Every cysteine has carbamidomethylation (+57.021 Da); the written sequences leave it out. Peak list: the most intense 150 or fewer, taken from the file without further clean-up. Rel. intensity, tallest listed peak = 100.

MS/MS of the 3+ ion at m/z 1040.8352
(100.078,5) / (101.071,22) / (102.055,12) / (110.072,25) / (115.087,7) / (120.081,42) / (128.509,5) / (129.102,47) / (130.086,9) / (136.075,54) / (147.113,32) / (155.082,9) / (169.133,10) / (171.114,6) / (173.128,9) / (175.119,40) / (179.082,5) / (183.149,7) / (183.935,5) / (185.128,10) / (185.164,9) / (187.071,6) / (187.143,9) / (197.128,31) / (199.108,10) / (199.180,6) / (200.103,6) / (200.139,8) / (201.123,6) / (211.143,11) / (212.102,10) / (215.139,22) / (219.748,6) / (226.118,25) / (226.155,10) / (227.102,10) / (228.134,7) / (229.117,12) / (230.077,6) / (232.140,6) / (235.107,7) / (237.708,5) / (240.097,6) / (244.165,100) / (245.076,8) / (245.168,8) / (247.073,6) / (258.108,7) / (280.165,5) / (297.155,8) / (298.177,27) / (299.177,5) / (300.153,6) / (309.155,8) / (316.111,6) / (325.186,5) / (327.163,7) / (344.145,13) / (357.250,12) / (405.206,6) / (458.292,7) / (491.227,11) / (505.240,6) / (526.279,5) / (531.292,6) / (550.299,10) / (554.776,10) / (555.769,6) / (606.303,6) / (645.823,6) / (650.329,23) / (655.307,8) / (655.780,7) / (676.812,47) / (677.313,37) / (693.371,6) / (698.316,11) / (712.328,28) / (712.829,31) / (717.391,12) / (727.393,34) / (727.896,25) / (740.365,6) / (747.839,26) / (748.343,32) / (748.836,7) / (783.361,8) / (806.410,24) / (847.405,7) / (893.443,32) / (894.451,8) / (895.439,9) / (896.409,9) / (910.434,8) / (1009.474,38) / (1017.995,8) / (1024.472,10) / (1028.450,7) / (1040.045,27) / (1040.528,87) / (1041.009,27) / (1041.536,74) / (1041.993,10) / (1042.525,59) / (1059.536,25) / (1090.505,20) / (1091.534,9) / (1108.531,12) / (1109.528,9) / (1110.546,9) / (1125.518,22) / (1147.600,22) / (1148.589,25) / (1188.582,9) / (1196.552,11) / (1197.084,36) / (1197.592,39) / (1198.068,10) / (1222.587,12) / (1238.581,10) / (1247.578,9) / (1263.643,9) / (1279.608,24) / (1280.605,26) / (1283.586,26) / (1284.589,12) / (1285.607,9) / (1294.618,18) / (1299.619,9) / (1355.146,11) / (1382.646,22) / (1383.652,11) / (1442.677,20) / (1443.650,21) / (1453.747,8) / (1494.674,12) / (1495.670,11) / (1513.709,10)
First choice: ADIIHACDIVEDAAIAYGYNN[+0.9840]IQMTLPK
Estimated confidence: 0.50
Other contenders: ADIIHACDIVEDAAIAYGYN[+0.9840]NIQMTLPK 0.40
Positional isomers that this scan does not fully resolve.
Organism: Homo sapiens
Measured neutral mass: 3119.484 Da
Fragment matches for the first candidate: immonium Q = 101.071 | immonium E = 102.055 | immonium H = 110.072 | y1-H2O = 129.102 | y1-NH3 = 130.086 | immonium Y = 136.075 | y1 = 147.113 | b2 = 187.071 | y2-H2O = 226.155 | y2 = 244.165 | y2 isotope = 245.168 | internal-DAA = 258.108 | b3 = 300.153 | internal-EDA = 316.111 | internal-VED = 344.145 | y3 = 357.250 | y4 = 458.292 | b9 2+ = 505.240 | b5 = 550.299 | b10 2+ = 554.776 | b12 2+ = 676.812 | b12 2+ isotope = 677.313 | b13 2+ = 712.328 | b13 2+ isotope = 712.829 | y6 = 717.391 | b14 2+ = 747.839 | b14 2+ isotope = 748.343 | b8 = 896.409 | b9 = 1009.474 | y9-NH3 = 1042.525 | y9 = 1059.536 | b10 = 1108.531 | b10 isotope = 1109.528 | y10 = 1222.587 | y11 = 1279.608 | y11 isotope = 1280.605 | b25 2+ = 1382.646 | y12 = 1442.677 | b14 = 1494.674 | b14 isotope = 1495.670 | y13 = 1513.709

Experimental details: The biological material was derived from Homo sapiens. Recorded for this sample: strain: primary erythroid progenitor (CFU-E) cells; material: whole cell lysate; clinical group: healthy donor; treatment: unstimulated, growth factor deprived; method: label-free LC-MS/MS, Q Exactive. Digestion protease: trypsin. MS2 fragmentation method: HCD.